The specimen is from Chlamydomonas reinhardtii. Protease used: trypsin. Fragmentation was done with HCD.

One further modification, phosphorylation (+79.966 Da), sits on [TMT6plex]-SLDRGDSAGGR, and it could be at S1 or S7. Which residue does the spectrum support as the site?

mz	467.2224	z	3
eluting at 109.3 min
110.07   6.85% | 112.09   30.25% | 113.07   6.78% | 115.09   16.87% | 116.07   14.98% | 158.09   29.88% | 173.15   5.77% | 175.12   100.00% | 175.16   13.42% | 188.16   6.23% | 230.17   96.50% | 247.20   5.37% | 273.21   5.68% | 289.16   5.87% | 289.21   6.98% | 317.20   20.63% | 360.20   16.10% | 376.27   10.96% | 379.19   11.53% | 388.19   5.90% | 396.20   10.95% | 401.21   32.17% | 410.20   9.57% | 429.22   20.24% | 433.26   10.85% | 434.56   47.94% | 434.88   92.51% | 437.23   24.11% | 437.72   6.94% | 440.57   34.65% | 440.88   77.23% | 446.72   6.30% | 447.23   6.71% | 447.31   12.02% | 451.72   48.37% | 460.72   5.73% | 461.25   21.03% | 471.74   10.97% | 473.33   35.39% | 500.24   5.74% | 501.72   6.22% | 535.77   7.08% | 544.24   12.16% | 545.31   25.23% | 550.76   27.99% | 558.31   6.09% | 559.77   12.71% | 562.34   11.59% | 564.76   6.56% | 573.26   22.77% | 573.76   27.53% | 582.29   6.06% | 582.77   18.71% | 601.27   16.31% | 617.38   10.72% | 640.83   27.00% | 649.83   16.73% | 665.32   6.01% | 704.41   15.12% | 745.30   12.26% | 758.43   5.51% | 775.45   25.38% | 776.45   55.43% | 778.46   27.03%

The fragment evidence, b1 at 317.20, b6^2 at 437.23 and b3 at 545.31, agrees with S7 but not with S1. The peptide is [TMT6plex]-SLDRGDS[Phospho]AGGR; the site is S7.

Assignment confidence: very high
Fragment ions: immonium R-NH3 at 112.09, y1-NH3 at 158.09, y1 at 175.12, whole tag at 230.17, y3 at 289.16, a1 at 289.21, b1 at 317.20, y4 at 360.20, y8-H3PO4^2 at 379.19, y5-H3PO4 at 429.22, parent-H3PO4^3 at 434.56, b6^2 at 437.23, b7-H3PO4^2 at 471.74, b9-H3PO4^2 at 535.77, y6-H3PO4 at 544.24, b3 at 545.31, y7-H3PO4 at 601.27, b5 at 758.43